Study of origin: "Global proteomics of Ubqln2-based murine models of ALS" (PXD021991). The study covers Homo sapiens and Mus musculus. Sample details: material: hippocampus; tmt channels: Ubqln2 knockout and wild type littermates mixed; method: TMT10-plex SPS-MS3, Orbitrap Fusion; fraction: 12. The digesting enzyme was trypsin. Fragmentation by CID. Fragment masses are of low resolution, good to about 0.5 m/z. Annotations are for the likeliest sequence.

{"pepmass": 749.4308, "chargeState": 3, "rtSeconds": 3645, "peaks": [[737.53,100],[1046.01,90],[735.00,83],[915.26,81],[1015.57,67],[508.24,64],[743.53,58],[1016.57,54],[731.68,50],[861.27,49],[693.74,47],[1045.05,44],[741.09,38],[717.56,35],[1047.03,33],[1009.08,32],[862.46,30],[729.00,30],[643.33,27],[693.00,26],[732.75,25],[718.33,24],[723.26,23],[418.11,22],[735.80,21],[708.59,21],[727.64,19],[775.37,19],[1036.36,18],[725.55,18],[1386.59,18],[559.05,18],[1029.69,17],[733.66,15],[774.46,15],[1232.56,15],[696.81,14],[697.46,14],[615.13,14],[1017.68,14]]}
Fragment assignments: 418.11 b2; 508.24 y5^2; 559.05 y6^2; 643.33 b4; 693.74 y9^2; 743.53 parent-H2O^3; 774.46 b5; 861.27 b6; 862.46 b6 iso1; 915.26 y13^2; 1015.57 y5; 1016.57 y5 iso1
Peptide call: [TMT6plex]-STPQMSPATTPANK[TMT6plex]K[TMT6plex] (near certain, 99%)
Modifications: a TMT 6/10/11-plex tag on the N-terminus, a TMT 6/10/11-plex tag on K14 and a TMT 6/10/11-plex tag on K15 | Elemental formula: C89[13C]12H171N22[15N]3O29S | Cleavages seen: 6 of 14 | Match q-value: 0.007 | Source protein: GTPase-activating protein and VPS9 domain-containing protein 1 (Gapvd1, Q6PAR5) | Residues: 461-475 | Neutral mass: 2245.271 Da | Specificity: one end was not made by the enzyme | Order not fixed by the main ion series: S1-T2, P3-Q4, P7-T9, P11-K15